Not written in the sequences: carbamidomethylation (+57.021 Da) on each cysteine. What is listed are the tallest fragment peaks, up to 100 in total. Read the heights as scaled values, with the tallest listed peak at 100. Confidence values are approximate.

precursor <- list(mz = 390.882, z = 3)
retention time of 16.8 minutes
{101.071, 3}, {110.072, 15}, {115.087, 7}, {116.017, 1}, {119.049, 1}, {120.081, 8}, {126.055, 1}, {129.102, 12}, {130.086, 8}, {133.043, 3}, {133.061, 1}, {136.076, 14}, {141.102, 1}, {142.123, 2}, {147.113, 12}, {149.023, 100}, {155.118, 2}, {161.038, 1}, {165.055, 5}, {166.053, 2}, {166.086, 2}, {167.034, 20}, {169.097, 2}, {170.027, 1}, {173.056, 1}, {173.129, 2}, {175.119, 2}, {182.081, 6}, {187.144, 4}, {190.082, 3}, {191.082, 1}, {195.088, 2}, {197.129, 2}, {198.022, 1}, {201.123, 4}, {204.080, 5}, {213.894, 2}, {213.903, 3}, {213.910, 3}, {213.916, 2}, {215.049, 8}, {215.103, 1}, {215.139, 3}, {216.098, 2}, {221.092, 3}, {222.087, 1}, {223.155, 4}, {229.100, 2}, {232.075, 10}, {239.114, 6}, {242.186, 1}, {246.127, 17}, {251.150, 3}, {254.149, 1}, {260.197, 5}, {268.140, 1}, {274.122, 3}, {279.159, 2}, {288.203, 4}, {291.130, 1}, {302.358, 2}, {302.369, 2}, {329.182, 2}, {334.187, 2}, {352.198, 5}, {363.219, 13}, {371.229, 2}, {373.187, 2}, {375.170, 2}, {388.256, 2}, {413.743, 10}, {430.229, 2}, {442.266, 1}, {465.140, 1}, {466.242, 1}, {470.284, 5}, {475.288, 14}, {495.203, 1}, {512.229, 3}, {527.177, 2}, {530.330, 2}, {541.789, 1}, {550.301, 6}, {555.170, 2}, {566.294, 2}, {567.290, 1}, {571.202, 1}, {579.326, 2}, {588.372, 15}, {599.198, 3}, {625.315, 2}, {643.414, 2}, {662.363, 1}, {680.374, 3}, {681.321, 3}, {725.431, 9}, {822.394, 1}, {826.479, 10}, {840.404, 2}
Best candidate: ACITHISQLK, 50%; or ACITHLSQLK, 50%
Fragment ions, taking the likeliest candidate: 101.071 (imm Q), 110.072 (imm H), 129.102 (y1-H2O+), 130.086 (y1-NH3+), 133.043 (imm C(cam)), 147.113 (y1+), 204.080 (a2+), 232.075 (b2+), 242.186 (y2-H2O+), 260.197 (y2+), 329.182 (internal ISQ), 334.187 (internal ITH-H2O), 352.198 (internal ITH), 363.219 (y6++), 371.229 (y3-NH3+), 375.170 (internal CIT), 388.256 (y3+), 413.743 (y7++), 442.266 (internal ISQL), 466.242 (internal HISQ), 470.284 (y8++), 475.288 (y4+), 512.229 (internal CITH), 541.789 (y9-NH3++), 550.301 (y9++), 588.372 (y5+), 725.431 (y6+), 826.479 (y7+)

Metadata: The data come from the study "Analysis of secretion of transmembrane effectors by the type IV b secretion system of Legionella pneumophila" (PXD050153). This sample is of Legionella pneumophila origin. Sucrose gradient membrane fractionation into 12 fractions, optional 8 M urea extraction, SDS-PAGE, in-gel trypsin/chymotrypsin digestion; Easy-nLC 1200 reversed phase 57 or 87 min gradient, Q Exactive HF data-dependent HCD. Proteins were digested with trypsin. Ions fragmented via HCD.